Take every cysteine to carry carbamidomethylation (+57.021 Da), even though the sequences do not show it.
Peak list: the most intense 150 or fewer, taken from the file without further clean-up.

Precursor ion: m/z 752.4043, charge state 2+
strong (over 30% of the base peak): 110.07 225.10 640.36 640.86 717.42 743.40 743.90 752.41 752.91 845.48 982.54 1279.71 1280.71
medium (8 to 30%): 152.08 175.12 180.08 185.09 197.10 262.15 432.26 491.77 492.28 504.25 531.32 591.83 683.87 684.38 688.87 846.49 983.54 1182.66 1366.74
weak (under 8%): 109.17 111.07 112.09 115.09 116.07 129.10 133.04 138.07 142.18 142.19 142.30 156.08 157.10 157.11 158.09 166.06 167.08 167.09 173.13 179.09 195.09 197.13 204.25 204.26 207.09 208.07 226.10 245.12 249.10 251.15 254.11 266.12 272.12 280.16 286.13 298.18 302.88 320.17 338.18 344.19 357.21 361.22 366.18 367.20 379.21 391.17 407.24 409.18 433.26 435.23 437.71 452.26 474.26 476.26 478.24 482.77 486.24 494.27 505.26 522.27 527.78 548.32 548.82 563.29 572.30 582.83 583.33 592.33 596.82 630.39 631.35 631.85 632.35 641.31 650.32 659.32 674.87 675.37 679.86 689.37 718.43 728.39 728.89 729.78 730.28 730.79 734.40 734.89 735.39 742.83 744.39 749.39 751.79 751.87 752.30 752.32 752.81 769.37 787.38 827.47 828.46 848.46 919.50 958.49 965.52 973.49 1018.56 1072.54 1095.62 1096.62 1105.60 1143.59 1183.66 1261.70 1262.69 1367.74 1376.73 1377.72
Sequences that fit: {"HSPSIHQSVVAVSR": "secure, 99%"}
Chemical formula: C64H106N22O20
Mass error: -0.9 ppm
Intensity explained: 87%
Cleavages seen: 13 of 13
Order not shown by the fragments: none
Assignments:
b2 225.10
y12 1279.71
y12++ 640.36
p-H2O++ 743.40
p-H2O++ M+1 743.90
immonium H 110.07
p++ 752.41
y12++ M+1 640.86
y9 982.54
y12 M+1 1280.71
y8 845.48
p++ M+1 752.91
y7 717.42
y9++ 491.77
y13++ 683.87
a2 197.10
y9 M+1 983.54
y13++ M+1 684.38
y1 175.12
y13 1366.74
y8 M+1 846.49
y11 1182.66
b5-H2O 504.25
y9++ M+1 492.28
y4 432.26
y5 531.32
y2 262.15
y11++ 591.83
internal-SP 185.09
y7 M+1 718.43
internal-PSIH 435.23
b5 522.27
y10++ 548.32
y6 630.39
y12-NH3++ 631.85
y10 1095.62
b11-H2O++ 563.29
y13 M+1 1367.74
a5 494.27
internal-HQ 266.12
y12-H2O++ 631.35
b2 M+1 226.10
b2-H2O 207.09
y11 M+1 1183.66
y13-NH3++ 675.37
internal-SPS-H2O 254.11
y13-H2O++ 674.87
y8-NH3 828.46
y12-NH3 1262.69
b6 659.32
y3 361.22
internal-PSI-H2O 280.16
internal-SPS 272.12
y11-H2O++ 582.83
y12-H2O 1261.70
y10 M+1 1096.62
y11++ M+1 592.33
b4 409.18
internal-SP-H2O 167.08
b4-H2O 391.17
internal-SP-CO 157.10
y2-NH3 245.12
internal-PSIHQS 650.32
internal-IH 251.15
b6-H2O 641.31
y10++ M+1 548.82
y1-NH3 158.09
immonium R-NH3 112.09
internal-SVVA 357.21
b9-H2O++ 478.24
y8-H2O 827.47
b5-H2O M+1 505.26
internal-PSI 298.18
b11++ 572.30
b7 787.38
immonium H M+1 111.07
internal-SIH 338.18
y3-NH3 344.19
y9-NH3 965.52
b10-H2O++ 527.78
y9-H2O++ 482.77
b7-H2O 769.37
y11-H2O++ M+1 583.33
y12-NH3++ M+1 632.35
internal-IHQ 379.21
y4 M+1 433.26
y1-H2O 157.11
b8++ 437.71
b9 973.49
b10 1072.54
b11 1143.59
internal-SIH-H2O 320.17

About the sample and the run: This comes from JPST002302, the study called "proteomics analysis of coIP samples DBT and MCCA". Taxon: Mus musculus. Cleaved with trypsin. Precursors were fragmented using HCD; instrument: Q Exactive.